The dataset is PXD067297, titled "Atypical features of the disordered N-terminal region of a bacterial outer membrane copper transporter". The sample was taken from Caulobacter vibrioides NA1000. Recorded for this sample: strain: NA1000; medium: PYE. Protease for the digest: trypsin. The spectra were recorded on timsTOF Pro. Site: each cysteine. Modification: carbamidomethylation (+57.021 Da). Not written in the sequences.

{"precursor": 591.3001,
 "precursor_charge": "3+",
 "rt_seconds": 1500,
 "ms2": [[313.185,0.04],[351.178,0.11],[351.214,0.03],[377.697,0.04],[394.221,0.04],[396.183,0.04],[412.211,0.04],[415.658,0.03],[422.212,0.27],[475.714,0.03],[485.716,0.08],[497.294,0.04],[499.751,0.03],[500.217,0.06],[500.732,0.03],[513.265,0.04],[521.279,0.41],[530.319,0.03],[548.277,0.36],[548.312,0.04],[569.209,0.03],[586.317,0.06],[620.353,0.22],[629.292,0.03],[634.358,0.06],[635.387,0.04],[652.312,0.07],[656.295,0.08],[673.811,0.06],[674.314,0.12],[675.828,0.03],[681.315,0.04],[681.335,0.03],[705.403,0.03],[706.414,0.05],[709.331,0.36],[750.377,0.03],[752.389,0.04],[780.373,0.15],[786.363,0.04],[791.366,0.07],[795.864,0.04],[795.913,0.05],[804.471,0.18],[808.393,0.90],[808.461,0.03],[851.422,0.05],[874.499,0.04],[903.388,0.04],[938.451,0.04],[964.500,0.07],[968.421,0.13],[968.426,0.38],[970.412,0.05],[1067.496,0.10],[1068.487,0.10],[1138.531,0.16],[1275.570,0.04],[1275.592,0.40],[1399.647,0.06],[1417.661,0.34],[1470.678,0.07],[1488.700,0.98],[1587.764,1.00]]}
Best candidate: ALVAAAHAVCPYSNATR
Match confidence: 99%
Alternative assignments: -
Modified residues: only the fixed ones | Precursor error: -2.9 ppm | Intensity explained: 66% | Bond coverage: 10 of 16 | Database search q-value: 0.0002 | Measured neutral mass: 1770.878 Da
Assigned peaks: 548.28 (y5), 808.39 (y7), 968.43 (y8), 1067.50 (y9), 1138.53 (y10), 1275.59 (y11), 673.81 (y12²⁺), 1417.66 (y13), 709.33 (y13²⁺), 1488.70 (y14), 1587.76 (y15), 705.40 (b8), 804.47 (b9), 964.50 (b10), 791.37 (y7-NH3), 396.18 (y7-NH3²⁺), 475.71 (y8-H2O²⁺), 629.29 (y11-H2O²⁺), 1399.65 (y13-H2O), 1470.68 (y14-H2O), 313.19 (internal-VAAA), 351.18 (internal-AAAH)